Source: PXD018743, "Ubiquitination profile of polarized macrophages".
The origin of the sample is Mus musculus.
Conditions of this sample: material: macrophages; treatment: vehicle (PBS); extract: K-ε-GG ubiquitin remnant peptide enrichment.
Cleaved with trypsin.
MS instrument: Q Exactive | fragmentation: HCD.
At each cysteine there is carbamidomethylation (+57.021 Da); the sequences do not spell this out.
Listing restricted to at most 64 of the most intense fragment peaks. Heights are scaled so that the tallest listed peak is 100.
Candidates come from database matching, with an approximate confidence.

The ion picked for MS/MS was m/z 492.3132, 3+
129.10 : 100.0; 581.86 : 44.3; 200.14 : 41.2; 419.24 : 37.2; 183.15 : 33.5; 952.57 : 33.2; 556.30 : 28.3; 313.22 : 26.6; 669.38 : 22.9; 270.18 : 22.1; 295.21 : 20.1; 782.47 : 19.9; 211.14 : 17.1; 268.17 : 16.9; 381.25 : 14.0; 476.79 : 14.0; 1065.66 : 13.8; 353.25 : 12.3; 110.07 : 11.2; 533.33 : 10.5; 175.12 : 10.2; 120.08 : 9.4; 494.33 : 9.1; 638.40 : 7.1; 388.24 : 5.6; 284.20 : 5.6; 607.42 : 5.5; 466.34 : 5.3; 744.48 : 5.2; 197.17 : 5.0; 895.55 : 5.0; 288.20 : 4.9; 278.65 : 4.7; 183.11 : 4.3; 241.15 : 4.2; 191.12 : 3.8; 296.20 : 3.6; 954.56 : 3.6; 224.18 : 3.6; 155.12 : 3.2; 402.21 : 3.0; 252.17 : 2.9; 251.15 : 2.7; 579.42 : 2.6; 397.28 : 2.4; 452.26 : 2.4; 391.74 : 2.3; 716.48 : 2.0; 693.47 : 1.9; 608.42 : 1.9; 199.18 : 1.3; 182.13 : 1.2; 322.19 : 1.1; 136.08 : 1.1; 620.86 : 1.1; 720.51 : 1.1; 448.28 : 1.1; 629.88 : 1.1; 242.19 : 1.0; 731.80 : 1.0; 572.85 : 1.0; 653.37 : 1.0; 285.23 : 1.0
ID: AKLPLGLLLHPFR
Est. probability: 0.99
Also possible: n/a
Elemental formula: C72H119N19O14; Monoisotopic mass: 1473.9184 Da; Mass error: -0.4 ppm; Matched intensity: 71%; Cleavages seen: 11 of 12; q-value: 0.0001
Matched peaks: y1 at 175.12 | y2 at 322.19 | y3 at 419.24 | y4 at 556.30 | y4^2 at 278.65 | y5 at 669.38 | y6 at 782.47 | y6^2 at 391.74 | y7 at 895.55 | y7^2 at 448.28 | y8 at 952.57 | y8^2 at 476.79 | y9 at 1065.66 | y9^2 at 533.33 | y10^2 at 581.86 | y10^3 at 388.24 | y11^2 at 638.40 | b2 at 200.14 | b3 at 313.22 | b7 at 693.47 | y3-NH3 at 402.21 | b2-H2O at 182.13 | b2-NH3 at 183.11 | b3-H2O at 295.21 | b3-NH3 at 296.20 | a3 at 285.23 | internal LP-CO at 183.15 | internal LP at 211.14 | internal KL at 242.19 | internal LH at 251.15 | internal PLG at 268.17 | internal LGL at 284.20 | internal LPLG at 381.25 | internal LGLL at 397.28 | internal PLGLL at 494.33 | immonium H at 110.07 | immonium F at 120.08